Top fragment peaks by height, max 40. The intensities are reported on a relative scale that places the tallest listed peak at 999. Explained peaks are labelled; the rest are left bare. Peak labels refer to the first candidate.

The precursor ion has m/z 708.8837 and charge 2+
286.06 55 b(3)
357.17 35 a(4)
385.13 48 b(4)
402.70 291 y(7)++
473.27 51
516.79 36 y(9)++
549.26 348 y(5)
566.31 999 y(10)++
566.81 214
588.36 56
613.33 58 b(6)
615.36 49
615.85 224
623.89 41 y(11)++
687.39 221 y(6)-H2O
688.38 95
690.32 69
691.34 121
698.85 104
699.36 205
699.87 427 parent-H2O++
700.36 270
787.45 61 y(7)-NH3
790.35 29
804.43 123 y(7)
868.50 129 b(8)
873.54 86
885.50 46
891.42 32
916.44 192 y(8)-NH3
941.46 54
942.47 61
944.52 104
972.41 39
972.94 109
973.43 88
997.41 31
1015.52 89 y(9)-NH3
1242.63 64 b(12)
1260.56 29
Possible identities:
1. LGDVVEVRPGYGR (0.99)
Modified residues: none
Molecular formula: C62H101N19O19
Explained intensity: 60%
Protein match: Large ribosomal subunit protein bL9 (rplI, A0A1E7YY28)
Protein positions: 15-27
Measured neutral mass: 1415.753 Da
Order not fixed by the main ion series: L1-G2, V5-E6, V7-R8, P9-G12

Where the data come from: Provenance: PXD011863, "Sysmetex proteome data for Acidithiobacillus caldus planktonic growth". Sample organism: Acidithiobacillus caldus. Sample conditions: material: planktonic cells. The protease here was trypsin. These spectra were measured on LTQ Orbitrap Elite. MS2 resolution: low (0.5 m/z tolerance).